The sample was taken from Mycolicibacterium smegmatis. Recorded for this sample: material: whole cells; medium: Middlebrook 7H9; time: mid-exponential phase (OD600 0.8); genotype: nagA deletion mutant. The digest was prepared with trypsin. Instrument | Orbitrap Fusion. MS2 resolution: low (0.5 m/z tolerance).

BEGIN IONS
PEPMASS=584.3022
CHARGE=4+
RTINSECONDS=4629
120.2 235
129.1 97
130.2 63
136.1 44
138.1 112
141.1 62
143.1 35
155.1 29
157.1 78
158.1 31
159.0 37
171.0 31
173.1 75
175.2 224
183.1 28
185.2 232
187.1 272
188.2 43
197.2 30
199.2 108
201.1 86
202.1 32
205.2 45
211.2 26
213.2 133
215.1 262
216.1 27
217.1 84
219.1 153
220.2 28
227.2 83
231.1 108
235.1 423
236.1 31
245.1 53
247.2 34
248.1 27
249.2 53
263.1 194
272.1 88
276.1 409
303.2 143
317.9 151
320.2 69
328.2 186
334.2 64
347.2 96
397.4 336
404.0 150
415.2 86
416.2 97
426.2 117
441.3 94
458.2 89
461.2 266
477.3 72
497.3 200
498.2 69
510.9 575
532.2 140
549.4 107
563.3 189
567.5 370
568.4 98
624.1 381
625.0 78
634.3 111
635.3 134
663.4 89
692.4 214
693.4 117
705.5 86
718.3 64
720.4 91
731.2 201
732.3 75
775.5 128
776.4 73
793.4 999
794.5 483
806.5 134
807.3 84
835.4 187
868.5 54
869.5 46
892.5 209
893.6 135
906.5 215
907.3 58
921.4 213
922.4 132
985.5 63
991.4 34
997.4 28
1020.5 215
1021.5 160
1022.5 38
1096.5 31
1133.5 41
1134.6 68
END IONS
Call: AM(ox)TLVDAGVDVLIVDTAHAHNR (0.99)
PTMs: oxidation on M2
Formula: C99H164N30O33S
Bonds covered: 16 of 21
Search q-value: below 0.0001
What each peak is: 175.2 (y1), 426.2 (y3), 497.3 (y4), 249.2 (y4^2), 634.3 (y5), 317.9 (y5^2), 705.5 (y6), 806.5 (y7), 404.0 (y7^2), 921.4 (y8), 461.2 (y8^2), 1020.5 (y9), 510.9 (y9^2), 1133.5 (y10), 567.5 (y10^2), 624.1 (y11^2), 731.2 (y13^2), 219.1 (b2), 320.2 (b3), 532.2 (b5), 718.3 (b7), 775.5 (b8), 272.1 (y2-NH3), 201.1 (b2-H2O), 415.2 (b4-H2O), 498.2 (y4+i), 776.4 (b8+i), 807.3 (y7+i), 922.4 (y8+i), 1021.5 (y9+i)